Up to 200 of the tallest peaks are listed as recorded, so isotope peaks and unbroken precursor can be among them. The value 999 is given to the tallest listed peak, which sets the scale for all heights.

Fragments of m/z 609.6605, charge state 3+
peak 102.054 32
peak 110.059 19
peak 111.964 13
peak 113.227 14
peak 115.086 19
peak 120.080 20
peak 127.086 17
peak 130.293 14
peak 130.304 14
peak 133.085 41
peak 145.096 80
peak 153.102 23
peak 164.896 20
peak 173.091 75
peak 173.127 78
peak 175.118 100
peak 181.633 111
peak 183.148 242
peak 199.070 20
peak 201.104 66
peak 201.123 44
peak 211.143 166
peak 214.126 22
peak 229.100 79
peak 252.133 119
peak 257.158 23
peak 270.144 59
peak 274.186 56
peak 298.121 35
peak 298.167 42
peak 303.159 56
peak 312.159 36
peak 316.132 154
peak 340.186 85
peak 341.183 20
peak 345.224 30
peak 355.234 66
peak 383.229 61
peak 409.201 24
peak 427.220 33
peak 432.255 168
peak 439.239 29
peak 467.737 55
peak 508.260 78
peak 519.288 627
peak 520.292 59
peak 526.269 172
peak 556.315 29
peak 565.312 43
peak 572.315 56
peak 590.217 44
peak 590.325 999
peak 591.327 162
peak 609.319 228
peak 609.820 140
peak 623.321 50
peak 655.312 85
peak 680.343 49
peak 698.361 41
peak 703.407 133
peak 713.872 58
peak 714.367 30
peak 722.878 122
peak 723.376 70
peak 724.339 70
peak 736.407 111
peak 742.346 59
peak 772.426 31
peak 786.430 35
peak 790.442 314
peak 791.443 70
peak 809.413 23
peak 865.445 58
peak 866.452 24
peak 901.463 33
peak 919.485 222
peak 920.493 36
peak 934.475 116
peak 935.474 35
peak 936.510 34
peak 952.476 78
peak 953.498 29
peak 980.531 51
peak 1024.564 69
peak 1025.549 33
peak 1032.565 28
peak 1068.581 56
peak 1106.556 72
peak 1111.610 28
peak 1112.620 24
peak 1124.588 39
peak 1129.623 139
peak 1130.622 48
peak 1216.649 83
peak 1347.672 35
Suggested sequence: ATPLPMSPLESLASSAVR - firm
Molecular formula: C79H135N21O26S | Monoisotopic mass: 1825.9608 Da | Intensity explained: 74% | Bond coverage: 15 of 17 | Source protein: Pyruvate kinase (MAH20.13, Q9FNN1) | Protein positions: 371-388 | Neutral mass: 1825.960 Da
Fragment annotation: 590.325 y6, 519.288 y5, 790.442 y8, 183.148 internal PL-CO, 919.485 y9, 526.269 internal PLPMS, 432.255 y4, 211.143 internal PL, 591.327 y6 iso1, 316.132 internal PMS, 1129.623 y11, 703.407 y7, 722.878 y14²⁺, 252.133 b3-H2O, 175.118 y1, 340.186 internal PLE, 655.312 internal PMSPLE, 1216.649 y12, 145.096 a2, 229.100 internal PM, 173.127 internal SL-CO, 173.091 b2, 1106.556 b11-H2O, 723.376 y14²⁺ iso1, 791.443 y8 iso1, 355.234 a4, 201.104 internal PM-CO, 383.229 b4, 270.144 b3, 520.292 y5 iso1, 713.872 y14-H2O²⁺, 572.315 y6-H2O, 274.186 y2, 623.321 internal PLPMSP, 680.343 b7-H2O, 1130.622 y11 iso1, 201.123 internal SL, 565.312 y11²⁺, 698.361 b7, 920.493 y9 iso1, 298.121 internal PMS-H2O, 901.463 y9-H2O, 427.220 internal SPLE, 102.054 immonium E, 772.426 y8-H2O, 714.367 y14-H2O²⁺ iso1, 345.224 y3, 439.239 internal PLPM, 1111.610 y11-H2O, 1032.565 y10, 1112.620 y11-H2O iso1, 257.158 y2-NH3

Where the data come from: Species of origin: Arabidopsis thaliana. Sample details: genotype: DCS3 overexpression (HA tag); treatment: immunoprecipitation bait DCS3 (HA tag). Digestion protease: trypsin. Run on Orbitrap Fusion, fragmented with HCD.